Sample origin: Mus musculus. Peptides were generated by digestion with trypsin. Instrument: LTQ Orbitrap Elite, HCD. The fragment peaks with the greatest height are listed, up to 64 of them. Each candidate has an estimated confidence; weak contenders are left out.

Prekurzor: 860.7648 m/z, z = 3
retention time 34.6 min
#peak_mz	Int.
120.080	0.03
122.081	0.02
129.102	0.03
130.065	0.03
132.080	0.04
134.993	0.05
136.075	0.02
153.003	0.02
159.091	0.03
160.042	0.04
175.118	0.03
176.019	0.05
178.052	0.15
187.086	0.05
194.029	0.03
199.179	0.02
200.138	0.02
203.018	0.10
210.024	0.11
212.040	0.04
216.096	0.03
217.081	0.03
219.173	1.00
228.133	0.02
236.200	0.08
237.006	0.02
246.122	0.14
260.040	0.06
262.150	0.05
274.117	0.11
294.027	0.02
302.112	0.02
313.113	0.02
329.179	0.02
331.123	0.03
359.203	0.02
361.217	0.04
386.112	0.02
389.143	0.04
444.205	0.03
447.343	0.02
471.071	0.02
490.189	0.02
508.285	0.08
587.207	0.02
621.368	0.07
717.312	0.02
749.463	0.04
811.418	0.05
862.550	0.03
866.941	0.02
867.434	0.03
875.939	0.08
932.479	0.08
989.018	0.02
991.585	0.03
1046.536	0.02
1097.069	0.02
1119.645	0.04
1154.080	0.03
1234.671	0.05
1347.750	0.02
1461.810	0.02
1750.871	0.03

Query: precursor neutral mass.
Take the m/z, subtract 1.00728, multiply what remains by 3, and you get 2579.273 Da.

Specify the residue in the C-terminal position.
That is arginine (R).

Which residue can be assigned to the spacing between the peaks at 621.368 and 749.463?
The spacing comes out at 128.095. That corresponds to lysine (K), residue mass 128.095.

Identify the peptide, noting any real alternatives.
1. SWDTNLIEC(cam)NLDQELKLFVSR (prob. 99%)

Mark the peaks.
175.118 → y1 +R
262.150 → y2 +S
361.217 → y3 +V
508.285 → y4 +F
621.368 → y5 +L
749.463 → y6 +K
862.550 → y7 +L
991.585 → y8 +E
1119.645 → y9 +Q
1234.671 → y10 +D
1347.750 → y11 +L
811.418 → y13++ +C(cam)N
1750.871 → y14 +E
875.939 → y14++
932.479 → y15++ +I
989.018 → y16++ +L
1154.080 → y19++ +DTN
274.117 → b2 +SW
389.143 → b3 +D
490.189 → b4 +T
717.312 → b6 +NL
866.941 → y14-H2O++
587.207 → b5-NH3
246.122 → a2
313.113 → int. DTN-H2O
329.179 → int. TNL
331.123 → int. DTN
444.205 → int. DTNL
120.080 → F immonium
159.091 → W immonium